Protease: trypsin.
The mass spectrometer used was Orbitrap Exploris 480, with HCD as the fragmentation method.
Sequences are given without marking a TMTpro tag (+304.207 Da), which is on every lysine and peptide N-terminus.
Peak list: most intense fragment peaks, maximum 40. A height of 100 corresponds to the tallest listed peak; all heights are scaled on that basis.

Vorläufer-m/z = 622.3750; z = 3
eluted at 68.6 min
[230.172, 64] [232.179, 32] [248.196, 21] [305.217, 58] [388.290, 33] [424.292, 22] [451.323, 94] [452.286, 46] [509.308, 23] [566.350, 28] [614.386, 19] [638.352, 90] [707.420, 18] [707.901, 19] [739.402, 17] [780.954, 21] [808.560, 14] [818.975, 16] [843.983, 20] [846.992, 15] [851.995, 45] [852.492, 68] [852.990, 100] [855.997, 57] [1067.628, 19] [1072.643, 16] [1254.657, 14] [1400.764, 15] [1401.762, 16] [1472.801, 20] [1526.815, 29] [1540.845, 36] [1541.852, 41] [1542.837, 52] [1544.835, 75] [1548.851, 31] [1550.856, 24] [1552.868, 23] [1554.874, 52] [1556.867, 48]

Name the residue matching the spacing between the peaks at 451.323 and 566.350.
The spacing comes out at 115.027. That corresponds to aspartate (D), residue mass 115.027.

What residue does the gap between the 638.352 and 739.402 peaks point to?
They sit 101.050 apart, and that matches threonine (T) (residue mass 101.048).

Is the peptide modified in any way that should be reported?
No.

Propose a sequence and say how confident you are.
  FADTQKDK: 0.99

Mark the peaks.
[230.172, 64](?) [232.179, 32](?) [248.196, 21](?) [305.217, 58](cleaved tag) [388.290, 33](?) [424.292, 22](a1) [451.323, 94](y1) [452.286, 46](b1) [509.308, 23](?) [566.350, 28](y2) [614.386, 19](y5^2+) [638.352, 90](b3) [707.420, 18](y7^2+) [707.901, 19](b7^2+) [739.402, 17](b4) [780.954, 21](?) [808.560, 14](?) [818.975, 16](?) [843.983, 20](?) [846.992, 15](?) [851.995, 45](?) [852.492, 68](?) [852.990, 100](?) [855.997, 57](?) [1067.628, 19](?) [1072.643, 16](?) [1254.657, 14](?) [1400.764, 15](?) [1401.762, 16](?) [1472.801, 20](?) [1526.815, 29](?) [1540.845, 36](?) [1541.852, 41](?) [1542.837, 52](?) [1544.835, 75](?) [1548.851, 31](?) [1550.856, 24](?) [1552.868, 23](?) [1554.874, 52](?) [1556.867, 48](?)

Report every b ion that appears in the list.
b1, b3, b4 and b7.

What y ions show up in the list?
y1, y2, y5 and y7.